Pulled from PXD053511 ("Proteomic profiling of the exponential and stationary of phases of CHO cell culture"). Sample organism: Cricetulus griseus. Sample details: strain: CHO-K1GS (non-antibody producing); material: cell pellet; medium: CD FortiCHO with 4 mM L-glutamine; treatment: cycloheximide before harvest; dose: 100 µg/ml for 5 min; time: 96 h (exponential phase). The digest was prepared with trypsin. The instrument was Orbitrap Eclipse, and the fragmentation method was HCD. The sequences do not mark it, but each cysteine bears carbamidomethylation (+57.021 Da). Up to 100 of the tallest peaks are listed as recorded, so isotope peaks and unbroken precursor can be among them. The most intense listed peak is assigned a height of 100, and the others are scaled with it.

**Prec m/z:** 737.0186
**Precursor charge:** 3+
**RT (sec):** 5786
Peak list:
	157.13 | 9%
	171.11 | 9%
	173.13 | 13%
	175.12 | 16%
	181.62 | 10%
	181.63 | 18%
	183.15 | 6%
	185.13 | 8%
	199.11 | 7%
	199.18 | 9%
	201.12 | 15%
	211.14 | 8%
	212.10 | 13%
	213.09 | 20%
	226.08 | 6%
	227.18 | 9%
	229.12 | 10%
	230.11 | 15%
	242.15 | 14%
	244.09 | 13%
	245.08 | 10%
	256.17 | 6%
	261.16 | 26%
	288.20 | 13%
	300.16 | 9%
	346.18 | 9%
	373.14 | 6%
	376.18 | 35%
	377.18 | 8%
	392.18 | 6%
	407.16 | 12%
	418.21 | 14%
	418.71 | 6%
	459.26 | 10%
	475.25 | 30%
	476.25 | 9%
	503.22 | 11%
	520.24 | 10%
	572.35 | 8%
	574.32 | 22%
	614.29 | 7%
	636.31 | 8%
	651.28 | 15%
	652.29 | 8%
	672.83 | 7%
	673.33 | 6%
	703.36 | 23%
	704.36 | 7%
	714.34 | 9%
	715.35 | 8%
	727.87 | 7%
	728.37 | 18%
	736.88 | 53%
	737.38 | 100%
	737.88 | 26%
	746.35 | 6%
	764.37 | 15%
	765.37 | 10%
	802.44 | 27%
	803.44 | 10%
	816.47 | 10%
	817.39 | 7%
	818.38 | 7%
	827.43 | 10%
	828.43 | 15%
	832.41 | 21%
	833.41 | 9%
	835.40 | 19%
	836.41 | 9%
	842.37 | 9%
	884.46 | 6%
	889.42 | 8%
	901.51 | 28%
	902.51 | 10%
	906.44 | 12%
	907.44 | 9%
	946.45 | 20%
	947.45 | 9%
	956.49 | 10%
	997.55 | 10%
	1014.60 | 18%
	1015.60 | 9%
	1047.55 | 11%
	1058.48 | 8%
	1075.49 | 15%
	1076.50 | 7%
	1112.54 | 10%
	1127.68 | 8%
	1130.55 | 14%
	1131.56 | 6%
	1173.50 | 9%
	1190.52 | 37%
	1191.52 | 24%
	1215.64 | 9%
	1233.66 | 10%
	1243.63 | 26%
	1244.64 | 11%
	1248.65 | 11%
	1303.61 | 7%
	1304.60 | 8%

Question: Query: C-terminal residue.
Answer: Lysine [K].

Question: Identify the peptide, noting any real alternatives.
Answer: QDYLMLAALDENEEVVDGGK
Confidence: almost certain

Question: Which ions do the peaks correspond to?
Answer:
1190.52  y11
376.18  y4
475.25  y5
261.16  y3
1191.52  y11 iso1
703.36  y7
574.32  y6
832.41  y8
946.45  y9
835.40  b7
651.28  b5
764.37  b6
1075.49  y10
244.09  b2
407.16  b3
906.44  b8
503.22  b4-NH3
765.37  b6 iso1
520.24  b4
476.25  y5 iso1
833.41  y8 iso1
714.34  y14-H2O++
907.44  b8 iso1
1173.50  y11-NH3
836.41  b7 iso1
300.16  internal ALD
947.45  y9 iso1
377.18  y4 iso1
652.29  b5 iso1
889.42  b8-NH3
704.36  y7 iso1
817.39  b7-H2O
818.38  b7-NH3
1076.50  y10 iso1
1303.61  y12
373.14  internal ENE
226.08  b2-H2O
256.17  internal LAA
392.18  internal DYL

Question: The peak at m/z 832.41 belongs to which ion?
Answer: That's y8 at m/z 832.41, in other words the last 8 residues (EEVVDGGK), charge 1+.

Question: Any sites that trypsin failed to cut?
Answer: There are none.

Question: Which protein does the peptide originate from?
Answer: CCAAT/enhancer-binding protein zeta (Cebpz, G3HX93), residues 53 to 72.